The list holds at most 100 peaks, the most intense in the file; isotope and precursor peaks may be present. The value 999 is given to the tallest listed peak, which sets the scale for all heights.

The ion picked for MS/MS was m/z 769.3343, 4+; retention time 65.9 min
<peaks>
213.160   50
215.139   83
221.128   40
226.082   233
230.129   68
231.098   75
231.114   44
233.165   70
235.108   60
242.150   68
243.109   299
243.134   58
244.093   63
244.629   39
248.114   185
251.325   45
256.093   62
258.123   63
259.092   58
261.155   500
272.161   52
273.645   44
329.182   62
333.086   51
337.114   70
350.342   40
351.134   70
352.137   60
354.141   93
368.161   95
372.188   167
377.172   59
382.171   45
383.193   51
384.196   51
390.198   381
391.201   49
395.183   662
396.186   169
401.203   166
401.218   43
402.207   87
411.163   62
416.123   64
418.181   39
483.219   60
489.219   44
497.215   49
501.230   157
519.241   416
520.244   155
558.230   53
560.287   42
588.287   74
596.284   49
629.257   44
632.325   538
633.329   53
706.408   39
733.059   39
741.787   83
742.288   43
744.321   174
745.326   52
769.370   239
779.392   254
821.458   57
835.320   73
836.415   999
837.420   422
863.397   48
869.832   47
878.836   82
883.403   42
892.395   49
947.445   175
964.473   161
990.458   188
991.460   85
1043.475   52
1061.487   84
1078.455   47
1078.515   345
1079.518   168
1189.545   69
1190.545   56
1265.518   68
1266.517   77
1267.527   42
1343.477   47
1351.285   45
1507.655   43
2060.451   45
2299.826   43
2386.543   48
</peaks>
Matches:
- AWHPDHFVC[Carbamidomethyl]DGC[Carbamidomethyl]GESLQNQGFIEEGGK (prob. 0.99)
PTMs: carbamidomethylation on C9 and carbamidomethylation on C12 | Chemical formula: C132H188N38O44S2 | Calculated mass: 3073.3083 Da | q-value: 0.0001
Peak identities:
ion	m/z
y3+	261.16
y4+	390.20
y5+	519.24
y6+	632.33
y7+	779.39
y8+	836.42
y9+	964.47
y10+	1078.52
b2+	258.12
b3+	395.18
b6+	744.32
b8+	990.46
b10+	1265.52
b12++	741.79
y4-H2O+	372.19
y5-H2O+	501.23
y9-NH3+	947.45
y10-NH3+	1061.49
y11-NH3+	1189.55
b3-H2O+	377.17
a2+	230.13
internal IE-CO	215.14
internal EGG-H2O	226.08
internal EE-CO	231.10
internal LQ	242.15
internal QN	243.11
internal IE	243.13
internal EGG	244.09
internal EE	259.09
internal SLQ	329.18
internal C[Carbamidomethyl]DG	333.09
internal PDHF	497.22
internal PDHFV	596.28
y4+ 13C	391.20
b3+ 13C	396.19
y5+ 13C	520.24
y6+ 13C	633.33
b12++ 13C	742.29
b6+ 13C	745.33
y8+ 13C	837.42
b8+ 13C	991.46
y10+ 13C	1079.52
y11-NH3+ 13C	1190.55
b10+ 13C	1266.52
b10+ 13C2	1267.53

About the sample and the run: The protein sample was treated with trypsin for digestion. These spectra were measured on Q Exactive.